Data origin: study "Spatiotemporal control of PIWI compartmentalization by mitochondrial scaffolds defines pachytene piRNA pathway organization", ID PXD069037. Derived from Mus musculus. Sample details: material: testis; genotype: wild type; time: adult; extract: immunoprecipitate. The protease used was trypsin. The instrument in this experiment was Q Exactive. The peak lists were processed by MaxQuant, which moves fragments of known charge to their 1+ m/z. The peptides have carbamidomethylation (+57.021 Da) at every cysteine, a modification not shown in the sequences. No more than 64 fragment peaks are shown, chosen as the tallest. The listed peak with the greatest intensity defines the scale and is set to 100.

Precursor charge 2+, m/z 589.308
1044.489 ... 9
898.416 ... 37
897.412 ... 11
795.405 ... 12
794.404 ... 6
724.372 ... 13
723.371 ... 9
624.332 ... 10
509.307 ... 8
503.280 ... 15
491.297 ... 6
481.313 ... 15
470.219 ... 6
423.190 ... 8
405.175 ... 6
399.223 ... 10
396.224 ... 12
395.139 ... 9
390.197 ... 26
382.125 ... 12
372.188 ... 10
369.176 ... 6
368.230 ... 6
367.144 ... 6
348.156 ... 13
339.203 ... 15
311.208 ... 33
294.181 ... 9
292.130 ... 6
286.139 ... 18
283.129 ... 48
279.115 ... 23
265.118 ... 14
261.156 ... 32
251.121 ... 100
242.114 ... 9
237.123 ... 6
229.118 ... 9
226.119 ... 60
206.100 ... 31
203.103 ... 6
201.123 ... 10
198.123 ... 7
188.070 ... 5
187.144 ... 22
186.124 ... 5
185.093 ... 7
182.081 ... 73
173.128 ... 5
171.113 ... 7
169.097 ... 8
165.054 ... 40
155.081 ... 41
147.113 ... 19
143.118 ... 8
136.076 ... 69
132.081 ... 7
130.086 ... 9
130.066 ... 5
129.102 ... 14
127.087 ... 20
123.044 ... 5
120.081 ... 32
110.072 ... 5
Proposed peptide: GPAIGIDLGTTY, 99%
Modifications: none | Calculated monoisotopic mass: 1176.6027 Da | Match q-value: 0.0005 | Precursor neutral mass: 1176.601 Da | Termini: one end was not made by the enzyme
Peak assignments:
1044.489 ... 9 unknown
898.416 ... 37 unknown
897.412 ... 11 unknown
795.405 ... 12 unknown
794.404 ... 6 unknown
724.372 ... 13 unknown
723.371 ... 9 unknown
624.332 ... 10 b(7)
509.307 ... 8 b(6)
503.280 ... 15 unknown
491.297 ... 6 b(6)-H2O
481.313 ... 15 a(6)
470.219 ... 6 unknown
423.190 ... 8 y(4)-H2O
405.175 ... 6 unknown
399.223 ... 10 int IGID
396.224 ... 12 b(5)
395.139 ... 9 unknown
390.197 ... 26 unknown
382.125 ... 12 unknown
372.188 ... 10 unknown
369.176 ... 6 unknown
368.230 ... 6 a(5)
367.144 ... 6 unknown
348.156 ... 13 unknown
339.203 ... 15 b(4)
311.208 ... 33 a(4)
294.181 ... 9 unknown
292.130 ... 6 unknown
286.139 ... 18 int GID
283.129 ... 48 y(2)
279.115 ... 23 unknown
265.118 ... 14 y(2)-H2O
261.156 ... 32 unknown
251.121 ... 100 unknown
242.114 ... 9 unknown
237.123 ... 6 unknown
229.118 ... 9 unknown
226.119 ... 60 b(3)
206.100 ... 31 unknown
203.103 ... 6 unknown
201.123 ... 10 unknown
198.123 ... 7 a(3)
188.070 ... 5 unknown
187.144 ... 22 unknown
186.124 ... 5 unknown
185.093 ... 7 unknown
182.081 ... 73 y(1)
173.128 ... 5 unknown
171.113 ... 7 unknown
169.097 ... 8 unknown
165.054 ... 40 unknown
155.081 ... 41 b(2)
147.113 ... 19 unknown
143.118 ... 8 unknown
136.076 ... 69 immonium Y
132.081 ... 7 unknown
130.086 ... 9 unknown
130.066 ... 5 unknown
129.102 ... 14 unknown
127.087 ... 20 a(2)
123.044 ... 5 unknown
120.081 ... 32 unknown
110.072 ... 5 unknown